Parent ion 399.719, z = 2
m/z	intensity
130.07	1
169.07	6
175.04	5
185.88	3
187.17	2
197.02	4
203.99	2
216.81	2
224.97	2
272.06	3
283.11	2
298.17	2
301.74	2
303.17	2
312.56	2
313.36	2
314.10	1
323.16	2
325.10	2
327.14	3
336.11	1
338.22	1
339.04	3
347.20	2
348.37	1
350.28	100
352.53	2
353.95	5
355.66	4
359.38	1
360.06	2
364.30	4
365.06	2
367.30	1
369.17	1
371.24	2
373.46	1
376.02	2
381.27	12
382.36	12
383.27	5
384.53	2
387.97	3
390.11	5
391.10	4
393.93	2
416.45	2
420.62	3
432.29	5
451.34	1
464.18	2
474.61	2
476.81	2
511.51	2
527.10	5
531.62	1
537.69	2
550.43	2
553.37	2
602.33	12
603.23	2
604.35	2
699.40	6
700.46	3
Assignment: VPAVC[+57.0215]PR, probability 60%; or VAPVC[+57.0215]PR, probability 10%
Measured neutral mass: 797.423 Da
Explained peaks for the leading candidate: 350.28 is y6++, 602.33 is y5+, 169.07 is a2+, 699.40 is y6+, 175.04 is y1+, 527.10 is b5+, 432.29 is y3+, 197.02 is b2+, 700.46 is y6+ isotope, 272.06 is y2+, 603.23 is y5+ isotope

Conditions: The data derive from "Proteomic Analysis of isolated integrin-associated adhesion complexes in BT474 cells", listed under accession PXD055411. Sample species: Homo sapiens. Sample details: strain: BT474; material: isolated integrin-associated adhesion complexes. Instrument for these spectra: LTQ FT. Low-resolution MS/MS; allow 0.5 m/z on fragment masses.